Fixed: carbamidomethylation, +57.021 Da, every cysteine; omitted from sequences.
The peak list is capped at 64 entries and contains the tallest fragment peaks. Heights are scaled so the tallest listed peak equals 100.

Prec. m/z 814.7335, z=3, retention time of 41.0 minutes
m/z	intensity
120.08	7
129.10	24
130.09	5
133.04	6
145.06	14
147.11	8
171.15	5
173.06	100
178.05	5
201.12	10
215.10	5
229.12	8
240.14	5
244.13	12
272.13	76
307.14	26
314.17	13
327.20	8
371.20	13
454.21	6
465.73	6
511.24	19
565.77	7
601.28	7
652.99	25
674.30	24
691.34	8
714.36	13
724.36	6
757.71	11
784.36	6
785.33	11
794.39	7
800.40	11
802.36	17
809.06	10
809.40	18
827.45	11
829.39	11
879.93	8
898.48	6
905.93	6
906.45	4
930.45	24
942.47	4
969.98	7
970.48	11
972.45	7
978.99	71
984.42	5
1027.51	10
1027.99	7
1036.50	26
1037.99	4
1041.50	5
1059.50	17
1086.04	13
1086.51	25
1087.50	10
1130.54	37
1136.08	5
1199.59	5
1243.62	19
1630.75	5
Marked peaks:
y1 +K: 147.11
y2 +C: 307.14
y3 +F: 454.21
y4 +G: 511.24
y5 +Y: 674.30
y6 +Q: 802.36
y7 +K: 930.45
y7²⁺: 465.73
y8 +E: 1059.50
y9 +A: 1130.54
y9²⁺: 565.77
y10 +L: 1243.62
y14²⁺: 879.93
y16²⁺ +PT: 978.99
y17²⁺ +D: 1036.50
y18²⁺ +V: 1086.04
y18³⁺: 724.36
b1 +[+43.0058]-E: 173.06
b2 +V: 272.13
b3 +V: 371.20
b8: 972.45
b10 +NL: 1199.59
y1-H2O: 129.10
y1-NH3: 130.09
y6-NH3: 785.33
y8-H2O: 1041.50
y16-H2O²⁺: 969.98
y16-NH3²⁺: 970.48
y17-NH3²⁺: 1027.99
a1: 145.06
a2: 244.13
precursor-NH3³⁺: 809.06
internal-VD: 215.10
internal-VVD: 314.17
internal-PTK: 327.20
internal-PTKCN: 601.28
internal-PTKCNL: 714.36
imm F: 120.08
imm C(cam): 133.04
precursor-NH3³⁺ 13C: 809.40
Shortlist: {"[+43.0058]-EVVDPTKCNLLAEKQYGFCK": "good"}
PTMs: carbamylation on the N-terminus
Formula: C106H168N28O34S2
Mass error: +2.8 ppm
Matched intensity: 78%
Source protein: Alpha-2-HS-glycoprotein (AHSG, P12763)
Position in protein: 212-231
Taxon: Bos taurus
Measured neutral mass: 2441.179 Da
Residues the ladder does not order: P5-T6, K7-C8, N9-L10

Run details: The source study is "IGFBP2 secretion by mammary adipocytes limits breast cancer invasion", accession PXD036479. Source species: Homo sapiens. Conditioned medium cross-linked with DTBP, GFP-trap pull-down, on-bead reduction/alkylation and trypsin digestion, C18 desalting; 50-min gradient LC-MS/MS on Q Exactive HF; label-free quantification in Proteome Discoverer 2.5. Sample details: material: conditioned medium; extract: GFP-trap immunoprecipitation after DTBP cross-linking. Digest: trypsin. Peptides were fragmented with HCD and the spectra were recorded on Q Exactive HF.